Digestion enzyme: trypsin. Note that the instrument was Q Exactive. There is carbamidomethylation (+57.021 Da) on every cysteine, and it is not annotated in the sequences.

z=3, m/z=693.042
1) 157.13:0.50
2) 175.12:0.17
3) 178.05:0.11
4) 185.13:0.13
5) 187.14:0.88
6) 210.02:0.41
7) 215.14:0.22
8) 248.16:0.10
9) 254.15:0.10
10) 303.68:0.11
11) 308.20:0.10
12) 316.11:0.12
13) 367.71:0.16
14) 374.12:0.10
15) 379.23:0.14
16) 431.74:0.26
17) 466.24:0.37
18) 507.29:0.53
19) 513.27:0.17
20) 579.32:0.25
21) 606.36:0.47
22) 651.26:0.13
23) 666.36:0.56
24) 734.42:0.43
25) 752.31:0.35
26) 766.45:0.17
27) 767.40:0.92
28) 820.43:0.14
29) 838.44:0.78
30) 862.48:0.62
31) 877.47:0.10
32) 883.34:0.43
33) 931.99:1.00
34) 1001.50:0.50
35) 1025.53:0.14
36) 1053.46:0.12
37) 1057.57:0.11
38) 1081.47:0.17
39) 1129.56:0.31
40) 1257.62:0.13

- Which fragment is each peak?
  m/z 175.12: y1 +R
m/z 466.24: y3 +YQ
m/z 579.32: y4 +L
m/z 666.36: y5 +S
m/z 767.40: y6 +T
m/z 838.44: y7 +A
m/z 1001.50: y8 +Y
m/z 1129.56: y9 +Q
m/z 1257.62: y10 +Q
m/z 931.99: y16^2
m/z 215.14: b2 +TI
m/z 820.43: y7-18
m/z 187.14: a2
m/z 157.13: int(LA-28)
m/z 185.13: int(LA)
m/z 308.20: int(IPP)
m/z 379.23: int(PPLA)
m/z 507.29: int(PPLAQ)
m/z 606.36: int(PPLAQV)

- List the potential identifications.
  TIPPLAQVQQYATSLYQR, probability 99%